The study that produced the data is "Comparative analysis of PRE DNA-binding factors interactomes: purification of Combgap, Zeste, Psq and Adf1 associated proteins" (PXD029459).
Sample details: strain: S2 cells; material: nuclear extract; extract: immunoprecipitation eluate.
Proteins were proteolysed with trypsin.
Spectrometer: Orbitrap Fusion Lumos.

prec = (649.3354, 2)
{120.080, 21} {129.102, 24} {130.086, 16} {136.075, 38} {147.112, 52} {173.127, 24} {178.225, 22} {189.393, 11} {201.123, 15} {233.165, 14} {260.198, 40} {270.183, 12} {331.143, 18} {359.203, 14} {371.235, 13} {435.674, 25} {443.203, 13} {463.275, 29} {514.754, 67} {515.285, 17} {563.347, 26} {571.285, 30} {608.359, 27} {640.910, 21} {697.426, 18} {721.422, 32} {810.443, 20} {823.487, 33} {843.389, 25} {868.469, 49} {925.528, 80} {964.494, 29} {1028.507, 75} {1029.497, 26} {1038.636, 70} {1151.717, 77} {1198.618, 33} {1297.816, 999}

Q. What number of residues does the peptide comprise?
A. The peptide has 11 residues.

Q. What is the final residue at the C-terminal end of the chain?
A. Lysine, i.e. K.

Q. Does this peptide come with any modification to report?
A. Yep: carbamidomethylation on C4 and oxidation on M5.

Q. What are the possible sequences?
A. VGLC(cam)M(ox)LNAYLK
Posterior probability: 99%
Other contenders: none

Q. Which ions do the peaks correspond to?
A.
a2+ 129.102
y1-NH3+ 130.086
immonium Y 136.075
y1+ 147.112
y2+ 260.198
b3+ 270.183
internal GLC(cam) 331.143
y8++ 514.754
y9++ 571.285
y6+ 721.422
y7+ 868.469
y8-CH4SO+ 964.494
y8+ 1028.507
y10+ 1198.618

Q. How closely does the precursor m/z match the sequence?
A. Calculated m/z: 649.3358; error: -0.6 ppm.